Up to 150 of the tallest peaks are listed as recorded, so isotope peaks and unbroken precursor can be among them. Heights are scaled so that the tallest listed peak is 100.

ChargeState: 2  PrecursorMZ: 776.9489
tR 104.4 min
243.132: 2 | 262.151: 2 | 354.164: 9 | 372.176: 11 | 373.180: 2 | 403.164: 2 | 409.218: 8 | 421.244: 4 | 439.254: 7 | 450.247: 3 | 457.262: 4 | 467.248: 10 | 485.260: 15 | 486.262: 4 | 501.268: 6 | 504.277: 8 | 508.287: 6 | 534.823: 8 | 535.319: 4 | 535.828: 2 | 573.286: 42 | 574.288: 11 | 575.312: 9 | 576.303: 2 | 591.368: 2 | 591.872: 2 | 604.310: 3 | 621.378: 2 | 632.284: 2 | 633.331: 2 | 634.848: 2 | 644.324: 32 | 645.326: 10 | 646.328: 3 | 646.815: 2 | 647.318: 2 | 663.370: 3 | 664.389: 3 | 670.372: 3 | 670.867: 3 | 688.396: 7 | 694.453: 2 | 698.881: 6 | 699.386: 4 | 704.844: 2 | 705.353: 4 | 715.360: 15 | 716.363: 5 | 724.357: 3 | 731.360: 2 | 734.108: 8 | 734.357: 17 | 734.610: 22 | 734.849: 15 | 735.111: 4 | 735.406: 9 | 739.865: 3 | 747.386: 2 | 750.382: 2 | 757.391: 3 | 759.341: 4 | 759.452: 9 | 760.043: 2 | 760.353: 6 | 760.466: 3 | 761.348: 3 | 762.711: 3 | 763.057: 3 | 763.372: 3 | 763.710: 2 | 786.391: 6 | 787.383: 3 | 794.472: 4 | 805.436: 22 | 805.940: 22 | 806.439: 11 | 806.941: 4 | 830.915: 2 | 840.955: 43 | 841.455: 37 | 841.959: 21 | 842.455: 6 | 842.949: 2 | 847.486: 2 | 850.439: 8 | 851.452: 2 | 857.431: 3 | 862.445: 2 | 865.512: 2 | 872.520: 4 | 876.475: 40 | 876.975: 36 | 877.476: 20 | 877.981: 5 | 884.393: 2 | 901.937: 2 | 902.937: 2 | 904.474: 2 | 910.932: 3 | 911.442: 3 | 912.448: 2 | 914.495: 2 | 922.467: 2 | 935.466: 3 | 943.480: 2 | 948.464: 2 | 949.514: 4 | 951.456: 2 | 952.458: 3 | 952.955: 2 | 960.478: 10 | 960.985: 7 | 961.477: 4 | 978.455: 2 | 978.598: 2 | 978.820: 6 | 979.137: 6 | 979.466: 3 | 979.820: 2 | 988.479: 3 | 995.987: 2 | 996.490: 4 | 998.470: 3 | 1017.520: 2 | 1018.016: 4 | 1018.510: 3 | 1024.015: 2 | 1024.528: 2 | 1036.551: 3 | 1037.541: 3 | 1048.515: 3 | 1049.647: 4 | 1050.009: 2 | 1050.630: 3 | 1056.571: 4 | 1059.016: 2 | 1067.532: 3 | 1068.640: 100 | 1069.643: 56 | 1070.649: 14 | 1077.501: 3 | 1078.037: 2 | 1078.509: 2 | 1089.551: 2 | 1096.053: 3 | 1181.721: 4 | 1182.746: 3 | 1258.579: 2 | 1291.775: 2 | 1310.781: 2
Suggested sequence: ELQ(+0.98)IPVIALAQ(+0.98)LSR
Probability correct: 0.99
Calculated monoisotopic mass: 1551.8872 Da
Mass error: -2.5 ppm
Bond coverage: 9 of 13
Neutral mass: 1551.883 Da
Residues the ladder does not order: E1-L2, P5-V6, Q11-L12, S13-R14
Ions assigned: 243.132 b2, 262.151 y2, 354.164 b3-H2O, 372.176 b3, 373.180 b3+i, 439.254 internal Q(+0.98)IPV, 457.262 a4, 467.248 b4-H2O, 485.260 b4, 486.262 b4+i, 504.277 y4, 534.823 y10^2, 575.312 y5, 591.368 y11^2, 591.872 y11^2+i, 663.370 b6-H2O, 688.396 y6, 794.472 b7, 847.486 b8-H2O, 865.512 b8, 872.520 y8, 978.598 b9, 1050.630 y10-H2O, 1068.640 y10, 1069.643 y10+i, 1070.649 y10+2i, 1181.721 y11, 1310.781 y12

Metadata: Protein digestion was performed with trypsin. MS instrument: LTQ Orbitrap Velos | fragmentation: CID.